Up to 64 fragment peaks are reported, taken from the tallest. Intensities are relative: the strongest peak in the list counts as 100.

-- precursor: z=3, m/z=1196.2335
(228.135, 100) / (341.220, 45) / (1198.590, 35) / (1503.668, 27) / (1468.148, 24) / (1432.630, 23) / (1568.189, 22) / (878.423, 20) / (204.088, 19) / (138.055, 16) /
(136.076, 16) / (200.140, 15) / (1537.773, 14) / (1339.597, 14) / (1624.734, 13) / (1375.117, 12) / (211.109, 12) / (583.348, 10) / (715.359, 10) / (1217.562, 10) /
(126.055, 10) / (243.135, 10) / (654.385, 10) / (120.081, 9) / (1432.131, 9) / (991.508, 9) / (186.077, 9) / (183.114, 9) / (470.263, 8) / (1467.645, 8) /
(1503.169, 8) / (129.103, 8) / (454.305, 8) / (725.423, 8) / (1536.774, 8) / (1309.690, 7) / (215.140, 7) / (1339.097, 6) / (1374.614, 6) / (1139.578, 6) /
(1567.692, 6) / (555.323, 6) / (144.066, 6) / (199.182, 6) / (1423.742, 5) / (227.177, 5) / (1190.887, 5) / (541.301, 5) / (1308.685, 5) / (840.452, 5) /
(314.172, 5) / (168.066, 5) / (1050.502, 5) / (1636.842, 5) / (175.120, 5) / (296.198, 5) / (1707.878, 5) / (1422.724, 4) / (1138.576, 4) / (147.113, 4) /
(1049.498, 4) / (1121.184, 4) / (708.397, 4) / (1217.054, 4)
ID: LNILEAADADEGDYTC(+57.02)EAVNNIGFIYC(+57.02)TGHLK
Certainty: near certain
Modified residues: carbamidomethylation on C16 and carbamidomethylation on C27 | Formula: C155H236N40O54S2 | Share of listed intensity explained: 51% | Bond coverage: 16 of 31 | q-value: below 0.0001 | Measured neutral mass: 3585.679 Da | Order not fixed by the main ion series: L1-N2, A9-V19, I22-G23, T28-L31
Fragment annotation: 147.113 (y1) | 555.323 (y5) | 715.359 (y6) | 878.423 (y7) | 991.508 (y8) | 1138.576 (y9) | 1308.685 (y11) | 1422.724 (y12) | 1536.774 (y13) | 228.135 (b2) | 341.220 (b3) | 454.305 (b4) | 583.348 (b5) | 654.385 (b6) | 725.423 (b7) | 840.452 (b8) | 129.103 (y1-H2O) | 211.109 (b2-NH3) | 708.397 (b7-NH3) | 200.140 (a2) | 199.182 (internal IL-CO) | 215.140 (internal LE-CO) | 227.177 (internal IL) | 243.135 (internal LE) | 314.172 (internal LEA) | 470.263 (internal NILE) | 120.081 (F immonium) | 136.076 (Y immonium) | 1139.578 (y9 isotope) | 1309.690 (y11 isotope)

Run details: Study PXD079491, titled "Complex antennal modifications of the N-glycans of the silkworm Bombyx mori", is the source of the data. Organism: Bombyx mori. The sample: extract: HILIC glycopeptide enrichment, trypsin in-solution digest. Digestion enzyme: trypsin. Measured on Q Exactive HF (HCD).